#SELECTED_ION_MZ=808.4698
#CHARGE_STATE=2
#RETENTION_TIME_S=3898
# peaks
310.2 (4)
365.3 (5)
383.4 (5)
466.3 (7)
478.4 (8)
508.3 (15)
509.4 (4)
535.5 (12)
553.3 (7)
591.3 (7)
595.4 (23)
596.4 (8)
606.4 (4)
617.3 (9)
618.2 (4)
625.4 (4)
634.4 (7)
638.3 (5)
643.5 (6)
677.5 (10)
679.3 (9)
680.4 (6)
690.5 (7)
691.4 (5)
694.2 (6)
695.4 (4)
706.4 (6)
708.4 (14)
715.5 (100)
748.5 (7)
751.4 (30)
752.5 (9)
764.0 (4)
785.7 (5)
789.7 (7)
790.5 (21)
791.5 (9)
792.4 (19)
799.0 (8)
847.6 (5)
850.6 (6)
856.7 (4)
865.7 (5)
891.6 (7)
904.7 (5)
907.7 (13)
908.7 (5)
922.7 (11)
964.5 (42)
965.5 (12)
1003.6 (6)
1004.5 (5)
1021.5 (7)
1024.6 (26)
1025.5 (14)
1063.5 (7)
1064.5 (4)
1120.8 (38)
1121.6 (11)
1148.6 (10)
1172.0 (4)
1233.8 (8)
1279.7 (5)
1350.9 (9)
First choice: SVPVIGVGGVGVSPVHR
Est. probability: 99%
Alternative assignments: none
Mods: none; Calculated mass: 1614.9206 Da; Error: +2.8 ppm; Bonds covered: 11 of 16; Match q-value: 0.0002; Protein match: Acetyltransferase, GNAT family (MXAN_5851, Q1D035); Location: 82-98; Organism: Myxococcus xanthus; Neutral mass: 1614.925 Da
Labelled peaks: 508.3 (y4) | 595.4 (y5) | 751.4 (y7) | 850.6 (y8) | 907.7 (y9) | 964.5 (y10) | 1063.5 (y11) | 1120.8 (y12) | 1233.8 (y13) | 617.3 (y13^2+) | 715.5 (y15^2+) | 383.4 (b4) | 553.3 (b6) | 922.7 (b11) | 1021.5 (b12) | 365.3 (b4-18) | 478.4 (b5-18) | 535.5 (b6-18) | 634.4 (b7-18) | 748.5 (b9-18) | 847.6 (b10-18) | 1003.6 (b12-18) | 509.4 (y4 isotope) | 596.4 (y5 isotope) | 752.5 (y7 isotope) | 908.7 (y9 isotope) | 965.5 (y10 isotope) | 1064.5 (y11 isotope) | 1121.6 (y12 isotope)

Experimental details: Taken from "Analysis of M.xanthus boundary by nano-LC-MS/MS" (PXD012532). Organism(s): Myxococcus xanthus DK 1622. Experimental condition: strain: DK1622; material: colony cells from interaction zone; medium: CTT agar (1.5%); pairing: wild type with wild type (non-boundary); genotype: wild type. Proteolysis was carried out with trypsin. MS2 spectra: CID, acquired on LTQ Orbitrap Velos. Fragment masses are of low resolution, good to about 0.5 m/z.